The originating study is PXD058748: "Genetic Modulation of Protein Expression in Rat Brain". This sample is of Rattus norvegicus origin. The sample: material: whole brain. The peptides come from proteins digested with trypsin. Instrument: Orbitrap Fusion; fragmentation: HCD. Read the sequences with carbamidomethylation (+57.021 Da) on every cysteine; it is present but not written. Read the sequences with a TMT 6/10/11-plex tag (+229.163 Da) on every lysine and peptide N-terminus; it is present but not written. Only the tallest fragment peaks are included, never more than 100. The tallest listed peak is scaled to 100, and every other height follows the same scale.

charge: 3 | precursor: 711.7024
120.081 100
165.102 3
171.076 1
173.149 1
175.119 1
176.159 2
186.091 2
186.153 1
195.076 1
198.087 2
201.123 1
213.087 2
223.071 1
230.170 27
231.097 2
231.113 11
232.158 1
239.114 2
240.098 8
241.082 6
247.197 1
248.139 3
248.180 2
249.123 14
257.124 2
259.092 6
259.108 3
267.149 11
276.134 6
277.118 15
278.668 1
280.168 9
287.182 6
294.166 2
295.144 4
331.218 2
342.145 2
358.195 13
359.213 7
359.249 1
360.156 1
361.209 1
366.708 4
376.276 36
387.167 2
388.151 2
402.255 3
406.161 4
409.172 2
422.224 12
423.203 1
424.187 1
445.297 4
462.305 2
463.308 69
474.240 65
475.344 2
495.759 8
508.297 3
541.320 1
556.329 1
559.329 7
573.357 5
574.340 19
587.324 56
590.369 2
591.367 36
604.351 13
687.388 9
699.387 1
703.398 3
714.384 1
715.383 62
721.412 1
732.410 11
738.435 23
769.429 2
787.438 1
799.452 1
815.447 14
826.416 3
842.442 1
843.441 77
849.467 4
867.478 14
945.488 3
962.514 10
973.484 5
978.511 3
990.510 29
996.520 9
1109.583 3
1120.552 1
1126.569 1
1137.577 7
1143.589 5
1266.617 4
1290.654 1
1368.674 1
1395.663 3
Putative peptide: EDIQQFFEEFQSK - 99%
PTMs: only the fixed ones
Elemental formula: C92[13C]8H147N19[15N]2O30
Theoretical neutral mass: 2132.0832 Da
Intensity explained: 84%
Precursor neutral mass: 2132.085 Da
Marked peaks: y1+ 376.28, y2+ 463.31, y2++ 232.16, y3+ 591.37, y4+ 738.44, y5+ 867.48, y6+ 996.52, y7+ 1143.59, y8+ 1290.65, b1+ 359.21, b2+ 474.24, b3+ 587.32, b4+ 715.38, b5+ 843.44, b6+ 990.51, b7+ 1137.58, b8+ 1266.62, b9+ 1395.66, y1-NH3+ 359.25, y2-H2O+ 445.30, y3-H2O+ 573.36, y3-NH3+ 574.34, y3-H2O++ 287.18, y4-NH3+ 721.41, y4-NH3++ 361.21, y5-H2O+ 849.47, y6-H2O+ 978.51, y7-NH3+ 1126.57, b5-NH3+ 826.42, b6-NH3+ 973.48, b7-NH3+ 1120.55, a1+ 331.22, a3+ 559.33, a4+ 687.39, a5+ 815.45, a6+ 962.51, a7+ 1109.58, internal-EE-CO 231.10, internal-EE-H2O 241.08, internal-QF-CO 248.14, internal-FE-CO 249.12, internal-QQ 257.12, internal-EE 259.09, internal-FE-H2O 259.11, internal-FF-CO 267.15, internal-QF 276.13, internal-FE 277.12, internal-FF 295.14, internal-FEE-H2O 388.15, internal-FEE 406.16, internal-QFF 423.20, internal-FFE 424.19, Imm-F 120.08, tag ion 230.17